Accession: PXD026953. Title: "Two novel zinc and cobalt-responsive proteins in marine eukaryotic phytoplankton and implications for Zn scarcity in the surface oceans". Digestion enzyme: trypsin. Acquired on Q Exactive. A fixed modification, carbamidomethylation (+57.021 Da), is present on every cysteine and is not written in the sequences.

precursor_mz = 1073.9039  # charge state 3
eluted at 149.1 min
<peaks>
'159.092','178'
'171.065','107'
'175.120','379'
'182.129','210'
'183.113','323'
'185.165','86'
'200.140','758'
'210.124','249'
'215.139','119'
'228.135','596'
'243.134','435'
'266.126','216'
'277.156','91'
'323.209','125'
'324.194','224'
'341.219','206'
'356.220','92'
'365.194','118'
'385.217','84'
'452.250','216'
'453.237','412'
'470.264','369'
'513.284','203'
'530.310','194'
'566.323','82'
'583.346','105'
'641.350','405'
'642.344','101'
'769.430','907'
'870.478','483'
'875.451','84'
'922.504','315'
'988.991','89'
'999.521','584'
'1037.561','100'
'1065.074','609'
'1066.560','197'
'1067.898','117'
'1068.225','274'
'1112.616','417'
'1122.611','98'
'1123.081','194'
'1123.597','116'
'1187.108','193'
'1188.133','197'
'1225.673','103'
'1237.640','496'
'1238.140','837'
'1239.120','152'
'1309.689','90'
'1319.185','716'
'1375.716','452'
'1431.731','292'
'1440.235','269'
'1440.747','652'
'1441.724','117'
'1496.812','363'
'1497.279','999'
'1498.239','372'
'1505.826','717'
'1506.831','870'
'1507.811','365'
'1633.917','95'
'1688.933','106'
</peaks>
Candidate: QVIELYTEDGLDRPFFAIIETPGAGNVVR
ID confidence: 90%
Molecular formula: C146H227N37O45
Monoisotopic mass: 3218.6612 Da
Intensity explained: 63%
Bonds covered: 15 of 28
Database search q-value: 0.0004
Order taken from the database: Q1-V2, G10-D12, R13-A17, P22-V28
Interpreted peaks:
175.120 → y1
200.140 → a2
210.124 → b2-H2O
215.139 → internal IE-CO
228.135 → b2
243.134 → internal IE
277.156 → internal LY
323.209 → b3-H2O
324.194 → b3-NH3
341.219 → b3
356.220 → internal IEL
385.217 → y8++
452.250 → b4-H2O
453.237 → b4-NH3
470.264 → b4
566.323 → b5-NH3
583.346 → b5
769.430 → y8
870.478 → y9
922.504 → y17++
988.991 → b17-H2O++
999.521 → y10
1065.074 → y20++
1067.898 → parent-H2O+++
1068.225 → parent-NH3+++
1112.616 → y11
1122.611 → y21++
1187.108 → y22++
1225.673 → y12
1237.640 → y23++
1238.140 → y23++ isotope
1319.185 → y24++
1375.716 → y25++
1431.731 → y26-NH3++
1440.235 → y26++
1440.747 → y26++ isotope